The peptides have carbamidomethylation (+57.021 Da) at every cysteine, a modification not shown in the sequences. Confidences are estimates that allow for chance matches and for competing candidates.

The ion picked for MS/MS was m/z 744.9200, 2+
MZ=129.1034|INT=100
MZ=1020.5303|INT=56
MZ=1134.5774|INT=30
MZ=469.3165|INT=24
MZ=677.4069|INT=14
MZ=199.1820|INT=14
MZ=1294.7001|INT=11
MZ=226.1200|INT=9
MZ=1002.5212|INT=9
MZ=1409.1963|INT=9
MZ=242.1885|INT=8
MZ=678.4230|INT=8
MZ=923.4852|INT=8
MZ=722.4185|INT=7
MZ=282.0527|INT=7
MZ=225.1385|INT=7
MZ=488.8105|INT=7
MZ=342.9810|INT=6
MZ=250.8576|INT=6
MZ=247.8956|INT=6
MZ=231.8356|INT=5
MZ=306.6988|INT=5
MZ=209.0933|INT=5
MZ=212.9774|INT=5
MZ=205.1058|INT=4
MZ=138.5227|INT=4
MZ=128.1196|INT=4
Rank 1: IIKNPMDMGTIKK
Probability correct: 0.90
Other candidates: n/a
Calculated mass: 1487.8204 Da
Mass error: +3.4 ppm
Species: Homo sapiens
Observed mass: 1487.825 Da
Order not shown by the fragments: I1-K3, M6-D7, M8-K13
Assigned peaks:
y1-H2O+ 129.1034
y9+ 1020.5303
y10+ 1134.5774
b4+ 469.3165
y6+ 677.4069
a2+ 199.1820
y9-H2O+ 1002.5212
internal-IK 242.1885
y8+ 923.4852

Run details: The sample under study is from Homo sapiens. Protease used: trypsin. MS2 fragmentation method: HCD.